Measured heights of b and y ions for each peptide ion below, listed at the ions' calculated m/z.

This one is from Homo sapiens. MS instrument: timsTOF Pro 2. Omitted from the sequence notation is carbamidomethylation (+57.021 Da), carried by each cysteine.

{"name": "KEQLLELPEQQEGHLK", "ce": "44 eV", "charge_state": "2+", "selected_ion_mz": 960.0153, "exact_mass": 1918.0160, "mz": [499.287, 612.372, 1065.532, 1178.616, 854.498, 1307.659, 839.437, 741.414], "intensity": [100.0, 89.3, 89.3, 87.0, 85.5, 59.5, 45.0, 44.3], "label": ["b4", "b5", "y9", "y10", "b7", "y11", "y7", "b6"]}

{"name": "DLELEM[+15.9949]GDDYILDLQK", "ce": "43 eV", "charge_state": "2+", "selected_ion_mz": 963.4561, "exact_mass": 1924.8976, "mz": [358.161, 503.282, 747.323, 1179.589, 600.288, 1122.568, 919.371, 1310.546, 1326.625], "intensity": [100.0, 79.1, 68.7, 55.5, 48.9, 39.0, 36.8, 35.7, 14.3], "label": ["b3", "y4", "b6", "y10", "b5", "y9", "b8", "b11", "y11"]}

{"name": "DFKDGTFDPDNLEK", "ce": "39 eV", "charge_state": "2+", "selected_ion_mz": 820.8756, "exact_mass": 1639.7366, "mz": [715.362, 1138.469, 503.282, 391.198, 811.362, 1250.554, 977.457, 926.389, 1494.638, 1135.527, 506.225, 1365.596, 1078.505, 1252.512], "intensity": [100.0, 97.3, 57.5, 51.6, 51.6, 51.1, 46.8, 43.0, 42.5, 41.4, 37.1, 29.6, 26.9, 4.8], "label": ["y6", "b10", "y4", "b3", "b7", "y11", "y8", "b8", "b13", "y10", "b4", "b12", "y9", "b11"]}

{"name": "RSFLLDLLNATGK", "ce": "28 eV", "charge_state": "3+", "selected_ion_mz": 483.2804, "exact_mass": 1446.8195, "mz": [305.182, 504.293, 490.262, 391.209, 845.488, 732.404, 603.346, 831.457, 716.430], "intensity": [100.0, 77.5, 71.2, 67.1, 49.6, 49.1, 40.6, 18.9, 16.7], "label": ["y3", "b4", "y5", "b3", "b7", "b6", "y6", "y8", "y7"]}

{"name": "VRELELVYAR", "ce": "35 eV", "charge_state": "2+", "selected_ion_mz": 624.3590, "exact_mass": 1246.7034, "mz": [409.219, 256.177, 992.541, 627.346, 1002.562, 621.372, 385.219, 740.430, 863.499, 750.414, 839.499], "intensity": [100.0, 67.2, 56.1, 49.5, 48.5, 43.9, 41.9, 37.9, 36.9, 31.8, 30.8], "label": ["y3", "b2", "y8", "b5", "b8", "y5", "b3", "b6", "y7", "y6", "b7"]}

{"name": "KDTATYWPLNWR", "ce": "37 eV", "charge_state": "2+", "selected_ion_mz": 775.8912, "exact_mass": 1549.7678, "mz": [680.325, 1422.680, 871.457, 1034.521, 1135.568, 685.378, 517.262, 1076.541, 866.404], "intensity": [100.0, 75.2, 73.8, 72.4, 64.8, 60.7, 59.3, 57.2, 51.0], "label": ["b6", "y11", "y6", "y7", "y8", "y5", "b5", "b9", "b7"]}